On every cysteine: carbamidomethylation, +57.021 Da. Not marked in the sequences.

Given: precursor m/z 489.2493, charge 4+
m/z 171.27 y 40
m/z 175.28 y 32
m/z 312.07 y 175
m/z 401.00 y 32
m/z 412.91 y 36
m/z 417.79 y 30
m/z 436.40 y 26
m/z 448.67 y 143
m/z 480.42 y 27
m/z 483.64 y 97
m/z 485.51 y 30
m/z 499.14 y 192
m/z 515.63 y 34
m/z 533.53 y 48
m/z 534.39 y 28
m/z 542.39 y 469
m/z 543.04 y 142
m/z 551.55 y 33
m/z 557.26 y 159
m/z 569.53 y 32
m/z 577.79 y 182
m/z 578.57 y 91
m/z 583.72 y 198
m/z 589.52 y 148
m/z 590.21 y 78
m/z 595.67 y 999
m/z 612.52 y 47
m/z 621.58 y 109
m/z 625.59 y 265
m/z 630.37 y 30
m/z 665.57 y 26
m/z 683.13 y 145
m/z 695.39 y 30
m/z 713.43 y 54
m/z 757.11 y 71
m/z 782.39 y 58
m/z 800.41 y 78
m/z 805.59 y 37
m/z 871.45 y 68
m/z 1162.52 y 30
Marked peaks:
171.27 → b2
175.28 → y1
312.07 → y4 2+
401.00 → b8 2+
412.91 → y6 2+
436.40 → b9 2+
448.67 → y7 2+
499.14 → y8 2+ or y14-H2O 3+
542.39 → y9 2+
577.79 → y10 2+
589.52 → y16-H2O 3+
595.67 → y16 3+
612.52 → y11-H2O 2+
621.58 → y11 2+
695.39 → b7-H2O
713.43 → b7
757.11 → y14 2+
782.39 → b8-H2O
800.41 → b8
871.45 → b9
Peptide call: GLDRPSSSASTASDYRKR (almost certain)
Calculated mass: 1952.9664 Da | Precursor error: +0.9 ppm | Explained intensity: 66% | Bond coverage: 9 of 17 | Measured neutral mass: 1952.968 Da

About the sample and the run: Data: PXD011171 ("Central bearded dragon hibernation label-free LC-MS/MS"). The origin of the sample is Pogona vitticeps. Proteins were proteolysed with trypsin. Acquired on Orbitrap Fusion Lumos. Low-resolution MS/MS; allow 0.5 m/z on fragment masses.